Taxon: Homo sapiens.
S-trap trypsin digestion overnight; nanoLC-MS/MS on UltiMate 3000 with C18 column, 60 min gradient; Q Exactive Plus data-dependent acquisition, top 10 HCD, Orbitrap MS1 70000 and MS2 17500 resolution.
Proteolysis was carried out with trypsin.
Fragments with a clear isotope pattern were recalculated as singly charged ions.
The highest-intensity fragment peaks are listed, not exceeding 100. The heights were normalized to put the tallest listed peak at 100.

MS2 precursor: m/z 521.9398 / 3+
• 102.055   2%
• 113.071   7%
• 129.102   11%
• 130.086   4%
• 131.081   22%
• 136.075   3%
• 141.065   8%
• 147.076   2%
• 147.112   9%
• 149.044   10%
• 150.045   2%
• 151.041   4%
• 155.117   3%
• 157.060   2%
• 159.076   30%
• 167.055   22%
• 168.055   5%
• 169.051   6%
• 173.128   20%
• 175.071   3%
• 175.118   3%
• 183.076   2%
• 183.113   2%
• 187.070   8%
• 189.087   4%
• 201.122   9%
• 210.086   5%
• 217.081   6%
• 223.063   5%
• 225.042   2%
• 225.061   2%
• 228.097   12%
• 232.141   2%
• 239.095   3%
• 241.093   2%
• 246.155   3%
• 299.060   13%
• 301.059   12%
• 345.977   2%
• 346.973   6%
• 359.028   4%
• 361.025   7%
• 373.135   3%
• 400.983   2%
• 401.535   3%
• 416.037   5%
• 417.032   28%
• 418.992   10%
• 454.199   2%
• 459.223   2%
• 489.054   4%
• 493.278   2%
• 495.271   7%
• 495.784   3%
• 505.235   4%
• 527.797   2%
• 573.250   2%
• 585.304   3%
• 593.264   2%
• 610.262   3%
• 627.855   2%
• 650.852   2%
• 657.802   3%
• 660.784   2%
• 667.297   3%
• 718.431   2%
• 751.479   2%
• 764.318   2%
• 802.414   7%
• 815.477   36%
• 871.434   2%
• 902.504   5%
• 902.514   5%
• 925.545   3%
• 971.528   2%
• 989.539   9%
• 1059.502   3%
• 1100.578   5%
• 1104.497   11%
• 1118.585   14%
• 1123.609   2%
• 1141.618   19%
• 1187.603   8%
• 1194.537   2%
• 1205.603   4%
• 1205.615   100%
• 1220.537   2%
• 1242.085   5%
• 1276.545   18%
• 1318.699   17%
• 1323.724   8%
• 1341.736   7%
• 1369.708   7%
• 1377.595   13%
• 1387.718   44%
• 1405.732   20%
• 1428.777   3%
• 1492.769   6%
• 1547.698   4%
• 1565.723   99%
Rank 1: ASSLSESSPPKAM[Oxidation]KK
Probability: 99%
Next best: none close
Error: +0.1 ppm; Intensity explained: 52%; Backbone bonds with an ion: 11 of 14; Protein's organism: Homo sapiens; Order taken from the database: P10-K11, A12-K14
Assigned peaks: y11 1205.62, y13-H2O 1387.72, y7 815.48, b2 159.08, a2 131.08, internal-SL-CO 173.13, y13 1405.73, y11-CH4SO 1141.62, y12 1318.70, y10 1118.59, b3-H2O 228.10, y1-H2O 129.10, internal-SL 201.12, y9 989.54, y1 147.11, y11-H2O 1187.60, b2-H2O 141.07, y13-CH4SO 1341.74, y9^2 495.27, internal-SE 217.08, y14 1492.77, y8 902.51, y10-H2O 1100.58, y1-NH3 130.09, internal-SE-CO 189.09, y9-CH4SO 925.55, internal-SS 175.07, immonium E 102.06, y6 718.43, internal-SS-CO 147.08, y12-H2O^2 650.85, y7-CH4SO 751.48, y4 493.28, y9-H2O 971.53, internal-SL-H2O 183.11, internal-SS-H2O 157.06